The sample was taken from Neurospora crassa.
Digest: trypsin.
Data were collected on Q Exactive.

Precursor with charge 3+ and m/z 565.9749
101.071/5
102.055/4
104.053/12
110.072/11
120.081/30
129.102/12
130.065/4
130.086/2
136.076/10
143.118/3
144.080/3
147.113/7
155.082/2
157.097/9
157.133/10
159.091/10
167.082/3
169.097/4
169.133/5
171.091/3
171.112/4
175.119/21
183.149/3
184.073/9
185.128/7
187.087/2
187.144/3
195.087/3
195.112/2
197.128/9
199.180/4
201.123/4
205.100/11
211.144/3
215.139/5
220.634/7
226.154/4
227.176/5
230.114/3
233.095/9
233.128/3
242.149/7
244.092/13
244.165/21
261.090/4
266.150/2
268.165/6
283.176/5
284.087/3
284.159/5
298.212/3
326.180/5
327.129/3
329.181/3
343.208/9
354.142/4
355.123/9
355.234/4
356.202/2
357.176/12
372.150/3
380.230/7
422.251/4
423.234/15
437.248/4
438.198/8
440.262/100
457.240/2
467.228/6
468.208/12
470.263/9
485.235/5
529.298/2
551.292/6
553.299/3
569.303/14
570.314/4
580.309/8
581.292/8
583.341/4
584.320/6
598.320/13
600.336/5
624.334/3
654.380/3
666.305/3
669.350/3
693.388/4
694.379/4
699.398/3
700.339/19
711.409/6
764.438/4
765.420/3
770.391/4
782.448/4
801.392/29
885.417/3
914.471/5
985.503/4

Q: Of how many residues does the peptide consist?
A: Length: 16 residues.

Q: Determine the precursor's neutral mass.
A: The value is 1694.903 Da, the product of (m/z − 1.00728) and 3.

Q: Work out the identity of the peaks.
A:
101.071 a1
102.055 immonium E
104.053 immonium M
157.133 internal AL-CO
169.097 internal PA
175.119 y1
185.128 internal AL
187.144 internal IT-CO
195.112 internal PP
197.128 internal IT-H2O
199.180 internal LL-CO
205.100 internal TM-CO
215.139 internal IT
220.634 y4 2+
227.176 internal LL
233.095 internal TM
242.149 internal GAL
244.092 b2
261.090 internal ME
266.150 internal PPA
284.087 b3-NH3
298.212 internal ALL
326.180 y3-NH3
343.208 y3
354.142 b4-H2O
355.123 b4-NH3
355.234 internal GALL
357.176 internal DGAL
372.150 b4
422.251 y4-H2O
423.234 y4-NH3
440.262 y4
457.240 a5
467.228 b5-H2O
468.208 b5-NH3
485.235 b5
551.292 y5-H2O
569.303 y5
580.309 b6-H2O
581.292 b6-NH3
598.320 b6
654.380 y12-NH3 2+
693.388 b7-H2O
694.379 b7-NH3
700.339 y6
711.409 b7
764.438 b8-H2O
765.420 b8-NH3
782.448 b8
801.392 y7
914.471 y8
985.503 y9

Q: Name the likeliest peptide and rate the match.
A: {"QDGALLLAITMEPPAR": 0.99}

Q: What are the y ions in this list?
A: y1, y3, y4, y5, y6, y7, y8 and y9.

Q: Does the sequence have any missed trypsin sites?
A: Zero missed sites.

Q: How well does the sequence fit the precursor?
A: Referenced to the computed m/z of 565.9748, the error is +0.2 ppm.

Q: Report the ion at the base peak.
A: The signal at m/z 440.262 is annotated y4: the last 4 residues (PPAR), charge 1+.